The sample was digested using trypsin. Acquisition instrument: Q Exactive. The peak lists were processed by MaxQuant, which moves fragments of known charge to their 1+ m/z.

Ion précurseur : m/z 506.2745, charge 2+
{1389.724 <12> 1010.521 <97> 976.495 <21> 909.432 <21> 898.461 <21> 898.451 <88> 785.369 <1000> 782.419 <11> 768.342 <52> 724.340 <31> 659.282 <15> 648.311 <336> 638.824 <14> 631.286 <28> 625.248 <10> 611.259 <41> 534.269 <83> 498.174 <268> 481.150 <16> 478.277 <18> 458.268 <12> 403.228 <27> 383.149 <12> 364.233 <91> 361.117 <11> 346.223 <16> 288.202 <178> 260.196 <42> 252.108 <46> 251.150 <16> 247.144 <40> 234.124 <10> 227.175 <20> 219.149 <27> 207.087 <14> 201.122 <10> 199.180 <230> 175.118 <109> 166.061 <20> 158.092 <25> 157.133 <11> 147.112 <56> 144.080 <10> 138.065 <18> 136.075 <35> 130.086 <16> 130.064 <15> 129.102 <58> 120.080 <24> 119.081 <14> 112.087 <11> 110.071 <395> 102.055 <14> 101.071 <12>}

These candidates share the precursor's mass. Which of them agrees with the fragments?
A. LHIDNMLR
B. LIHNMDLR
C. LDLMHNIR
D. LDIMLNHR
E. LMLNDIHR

Option B, LIHNMDLR. Counting the matched b and y ions gives 7 for A, 11 for B, 4 for C, 2 for D and 2 for E.

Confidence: confident
Annotated peaks:
110.071 immonium H
112.087 immonium R-NH3
158.092 y1-NH3
175.118 y1
199.180 a2
227.175 b2
251.150 int IH
252.108 int HN
288.202 y2
346.223 b3-H2O
361.117 int NMD
364.233 b3
383.149 int HNM
403.228 y3
478.277 b4
498.174 int HNMD
534.269 y4
631.286 y5-NH3
648.311 y5
724.340 b6
768.342 y6-NH3
785.369 y6
898.461 y7